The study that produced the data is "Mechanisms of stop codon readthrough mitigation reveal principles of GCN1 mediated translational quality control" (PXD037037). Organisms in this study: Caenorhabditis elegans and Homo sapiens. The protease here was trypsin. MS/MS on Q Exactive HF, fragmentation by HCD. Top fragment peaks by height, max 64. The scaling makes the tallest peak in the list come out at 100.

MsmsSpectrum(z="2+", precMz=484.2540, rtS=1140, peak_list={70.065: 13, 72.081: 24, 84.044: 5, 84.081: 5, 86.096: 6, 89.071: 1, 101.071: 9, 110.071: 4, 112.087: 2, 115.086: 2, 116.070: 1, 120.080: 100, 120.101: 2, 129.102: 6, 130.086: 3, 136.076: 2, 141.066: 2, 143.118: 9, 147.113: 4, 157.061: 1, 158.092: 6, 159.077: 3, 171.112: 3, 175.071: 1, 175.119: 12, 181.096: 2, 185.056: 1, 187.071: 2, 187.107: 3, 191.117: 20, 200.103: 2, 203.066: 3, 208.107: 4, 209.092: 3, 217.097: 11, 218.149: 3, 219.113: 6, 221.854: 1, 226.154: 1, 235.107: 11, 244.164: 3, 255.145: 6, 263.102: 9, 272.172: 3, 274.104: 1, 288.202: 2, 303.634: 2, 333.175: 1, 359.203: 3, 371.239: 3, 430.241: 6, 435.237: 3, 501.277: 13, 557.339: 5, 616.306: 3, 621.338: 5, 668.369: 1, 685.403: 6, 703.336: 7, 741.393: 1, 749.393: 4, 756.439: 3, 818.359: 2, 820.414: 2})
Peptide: FAQK[Carboxymethyl]M[Oxidation]LR, probability 75%; alternatively something else, probability 25%
Neutral mass: 966.493 Da
Matched peaks:
175.119: y1
288.202: y2
435.237: y3
621.338: y4
749.393: y5
219.113: b2
158.092: y1-17
371.239: y3-64
557.339: y4-64
685.403: y5-64
756.439: y6-64
616.306: b5-64
191.117: a2
200.103: internal-AQ
84.044: immonium Q-17
86.096: immonium L/I
101.071: immonium Q
112.087: immonium R-17
120.080: immonium F